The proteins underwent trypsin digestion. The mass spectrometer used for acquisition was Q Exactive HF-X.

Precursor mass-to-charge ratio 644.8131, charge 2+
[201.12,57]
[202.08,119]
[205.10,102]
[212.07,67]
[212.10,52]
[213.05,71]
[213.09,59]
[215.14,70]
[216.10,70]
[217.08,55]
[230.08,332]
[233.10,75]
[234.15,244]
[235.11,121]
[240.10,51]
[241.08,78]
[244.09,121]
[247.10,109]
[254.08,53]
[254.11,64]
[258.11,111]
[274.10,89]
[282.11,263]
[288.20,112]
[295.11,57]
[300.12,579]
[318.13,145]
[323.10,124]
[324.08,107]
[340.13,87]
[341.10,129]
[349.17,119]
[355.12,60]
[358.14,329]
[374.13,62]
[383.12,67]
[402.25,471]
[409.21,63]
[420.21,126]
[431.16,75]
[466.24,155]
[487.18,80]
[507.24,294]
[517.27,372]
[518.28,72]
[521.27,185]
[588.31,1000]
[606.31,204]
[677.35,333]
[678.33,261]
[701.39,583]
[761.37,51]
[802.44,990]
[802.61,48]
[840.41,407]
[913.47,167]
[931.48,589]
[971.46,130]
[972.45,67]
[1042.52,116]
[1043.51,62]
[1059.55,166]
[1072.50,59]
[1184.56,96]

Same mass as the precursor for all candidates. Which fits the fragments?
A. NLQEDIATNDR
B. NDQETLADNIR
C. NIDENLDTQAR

B, which is NDQETLADNIR. Compare the matched b and y ions: 0 for A, 12 for B and 1 for C.

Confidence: 0.99
Marked peaks:
- 588.31: y5
- 802.44: y7
- 931.48: y8
- 701.39: y6
- 402.25: y3
- 517.27: y4
- 230.08: b2
- 358.14: b3
- 521.27: y9-18^2+
- 913.47: y8-18
- 1059.55: y9
- 466.24: y8^2+
- 202.08: a2
- 1042.52: y9-17
- 288.20: y2
- 258.11: internal QE
- 340.13: b3-18
- 487.18: b4
- 213.05: b2-17
- 215.14: internal TL
- 212.07: b2-18
- 240.10: internal QE-18